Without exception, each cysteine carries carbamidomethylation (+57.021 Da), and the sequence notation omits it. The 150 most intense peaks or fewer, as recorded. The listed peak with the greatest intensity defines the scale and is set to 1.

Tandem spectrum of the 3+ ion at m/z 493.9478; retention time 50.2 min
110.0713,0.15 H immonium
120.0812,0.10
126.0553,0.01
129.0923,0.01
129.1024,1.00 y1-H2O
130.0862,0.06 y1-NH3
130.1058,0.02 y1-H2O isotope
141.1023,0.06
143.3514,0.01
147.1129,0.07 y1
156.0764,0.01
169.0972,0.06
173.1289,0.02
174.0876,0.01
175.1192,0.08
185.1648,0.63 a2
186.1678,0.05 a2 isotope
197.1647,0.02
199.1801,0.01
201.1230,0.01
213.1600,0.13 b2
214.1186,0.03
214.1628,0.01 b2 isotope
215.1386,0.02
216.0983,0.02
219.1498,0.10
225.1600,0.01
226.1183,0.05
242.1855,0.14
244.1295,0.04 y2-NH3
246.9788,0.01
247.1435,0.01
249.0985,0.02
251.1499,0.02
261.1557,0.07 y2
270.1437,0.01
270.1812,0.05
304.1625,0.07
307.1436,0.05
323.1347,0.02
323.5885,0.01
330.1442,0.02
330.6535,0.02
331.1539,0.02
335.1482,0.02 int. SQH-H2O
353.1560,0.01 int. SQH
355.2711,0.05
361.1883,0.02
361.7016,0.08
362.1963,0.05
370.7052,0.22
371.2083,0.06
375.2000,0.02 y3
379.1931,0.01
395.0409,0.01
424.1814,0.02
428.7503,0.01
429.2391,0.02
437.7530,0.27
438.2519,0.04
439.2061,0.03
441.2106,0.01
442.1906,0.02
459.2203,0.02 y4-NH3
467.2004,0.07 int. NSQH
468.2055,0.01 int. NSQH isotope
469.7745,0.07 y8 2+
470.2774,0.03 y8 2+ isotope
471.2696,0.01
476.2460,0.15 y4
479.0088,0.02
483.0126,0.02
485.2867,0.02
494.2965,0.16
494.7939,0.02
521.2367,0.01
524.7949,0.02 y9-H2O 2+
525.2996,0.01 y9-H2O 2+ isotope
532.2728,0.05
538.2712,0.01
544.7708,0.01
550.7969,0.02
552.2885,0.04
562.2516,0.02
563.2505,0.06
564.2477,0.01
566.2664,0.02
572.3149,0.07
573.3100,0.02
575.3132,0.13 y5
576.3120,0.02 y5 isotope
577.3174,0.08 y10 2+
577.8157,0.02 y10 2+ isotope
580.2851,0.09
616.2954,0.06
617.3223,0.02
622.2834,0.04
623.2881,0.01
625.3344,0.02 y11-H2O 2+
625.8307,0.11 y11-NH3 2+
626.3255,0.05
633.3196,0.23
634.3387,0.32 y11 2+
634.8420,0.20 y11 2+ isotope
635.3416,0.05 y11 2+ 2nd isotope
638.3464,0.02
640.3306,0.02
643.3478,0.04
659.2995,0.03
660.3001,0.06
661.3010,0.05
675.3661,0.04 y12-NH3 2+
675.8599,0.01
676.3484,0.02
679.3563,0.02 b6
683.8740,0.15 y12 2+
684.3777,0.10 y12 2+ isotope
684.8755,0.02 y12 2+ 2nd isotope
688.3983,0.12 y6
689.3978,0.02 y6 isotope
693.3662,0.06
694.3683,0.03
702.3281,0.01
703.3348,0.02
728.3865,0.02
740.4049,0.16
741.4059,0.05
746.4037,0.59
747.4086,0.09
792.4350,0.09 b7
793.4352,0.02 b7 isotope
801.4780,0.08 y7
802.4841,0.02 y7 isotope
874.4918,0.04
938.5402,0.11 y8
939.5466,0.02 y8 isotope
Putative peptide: IVNSQHLIVTNNK, secure, 99%
Formula: C64H110N20O20; Monoisotopic mass: 1478.8205 Da; Backbone bonds with an ion: 11 of 12; From protein: Neuroglian (NEMVEDRAFT_v1g240518, A7RT95); Residues: 454-466; Residues whose order the peaks leave open: S4-Q5

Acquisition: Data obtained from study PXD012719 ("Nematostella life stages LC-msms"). Sample from Nematostella vectensis. Proteins were subjected to digestion with trypsin. Data were collected with HCD fragmentation on Q Exactive.